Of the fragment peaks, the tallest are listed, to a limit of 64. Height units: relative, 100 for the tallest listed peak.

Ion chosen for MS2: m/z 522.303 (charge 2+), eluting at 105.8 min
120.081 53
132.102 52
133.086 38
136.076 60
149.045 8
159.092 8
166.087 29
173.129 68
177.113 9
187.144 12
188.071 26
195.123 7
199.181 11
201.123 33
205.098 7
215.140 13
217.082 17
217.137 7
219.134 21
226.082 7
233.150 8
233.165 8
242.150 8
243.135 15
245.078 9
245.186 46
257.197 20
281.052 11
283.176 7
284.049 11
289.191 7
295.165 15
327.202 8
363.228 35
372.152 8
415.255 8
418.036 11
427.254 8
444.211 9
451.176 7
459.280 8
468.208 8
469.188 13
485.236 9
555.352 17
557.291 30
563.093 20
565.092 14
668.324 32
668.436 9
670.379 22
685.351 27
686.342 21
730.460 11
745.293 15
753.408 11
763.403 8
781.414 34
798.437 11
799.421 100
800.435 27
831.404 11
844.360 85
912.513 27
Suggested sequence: DEKALIEIL
Estimated confidence: uncertain
Other contenders: LSENIEILL [outside chance]
The fragments do not clearly separate these candidates.
Marked peaks for the first candidate: y(1) = 132.102, a(2) = 217.082, b(2) = 245.078, y(2) = 245.186, internal ALIE = 427.254, b(4) = 444.211, b(5) = 557.291, b(6) = 670.379, b(7)-H2O = 781.414, b(7) = 799.421, b(8) = 912.513

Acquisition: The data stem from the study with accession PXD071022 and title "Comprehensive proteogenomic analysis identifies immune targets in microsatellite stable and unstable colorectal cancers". In terms of species, the sample is from Homo sapiens. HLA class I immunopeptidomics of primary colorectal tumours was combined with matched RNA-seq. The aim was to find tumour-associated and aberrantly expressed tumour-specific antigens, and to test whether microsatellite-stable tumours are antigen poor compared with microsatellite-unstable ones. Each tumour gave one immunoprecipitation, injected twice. Experimental condition: material: primary tumor tissue (large intestine); clinical group: colorectal adenocarcinoma; extract: HLA class I peptides (W6/32 immunoprecipitation). Peptides analyzed as is, no protease digest. Measured on Orbitrap Ascend.